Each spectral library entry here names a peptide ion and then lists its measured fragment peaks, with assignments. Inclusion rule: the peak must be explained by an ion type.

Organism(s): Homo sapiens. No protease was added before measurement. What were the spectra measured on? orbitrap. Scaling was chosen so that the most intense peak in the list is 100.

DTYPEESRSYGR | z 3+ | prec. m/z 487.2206
136.076	21	imm Y
175.120	1	y1
189.087	7	a2
199.072	2	b2-H2O
199.108	1	int PE-CO
217.083	3	b2
227.102	1	int PE
531.754	1	y9-H2O²⁺
725.369	6	y6
837.389	1	y7-NH3
854.413	6	y7
966.436	1	y8-NH3
983.455	7	y8
1063.483	7	y9-NH3
1080.507	100	y9
1226.551	2	y10-NH3
1243.572	34	y10
Certainty: almost certain